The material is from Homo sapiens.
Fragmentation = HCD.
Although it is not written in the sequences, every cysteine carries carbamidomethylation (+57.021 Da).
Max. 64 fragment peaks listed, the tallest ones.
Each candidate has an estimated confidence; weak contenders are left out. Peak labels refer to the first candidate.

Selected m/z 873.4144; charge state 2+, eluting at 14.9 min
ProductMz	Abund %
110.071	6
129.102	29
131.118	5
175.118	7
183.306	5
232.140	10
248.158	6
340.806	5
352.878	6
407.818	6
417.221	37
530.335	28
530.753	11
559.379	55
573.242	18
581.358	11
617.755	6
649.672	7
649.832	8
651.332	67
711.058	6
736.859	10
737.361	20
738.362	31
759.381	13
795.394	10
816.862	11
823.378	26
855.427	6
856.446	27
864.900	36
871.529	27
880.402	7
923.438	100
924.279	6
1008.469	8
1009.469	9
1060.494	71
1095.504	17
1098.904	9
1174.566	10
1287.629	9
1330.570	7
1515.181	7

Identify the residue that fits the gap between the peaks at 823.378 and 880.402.
The separation is 57.024, consistent with glycine (G) at residue mass 57.021.

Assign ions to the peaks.
175.118 [y1 +R], 232.140 [y2 +G], 417.221 [y4 +GQ], 651.332 [y6 +PH], 738.362 [y7 +S], 923.438 [y9 +GQ], 1060.494 [y10 +H], 530.753 [y10^2], 1287.629 [y12 +NL], 736.859 [y14^2 +GQ], 816.862 [y15^2 +C], 573.242 [b5], 823.378 [b7 +LH], 880.402 [b8 +G], 1008.469 [b9 +Q], 1095.504 [b10 +S], 795.394 [a7], 864.900 [parent-NH3^2], 110.071 [immonium H], 1009.469 [b9+i]

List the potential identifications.
  LCGQNLHGQSPHGQGR (99%)

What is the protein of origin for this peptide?
Protein CBFA2T2 (CBFA2T2, O43439), residues 542 to 557.

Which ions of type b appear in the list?
b5, b7, b8, b9 and b10.

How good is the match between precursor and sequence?
Compared with the calculated m/z (873.4161), the error amounts to -1.9 ppm.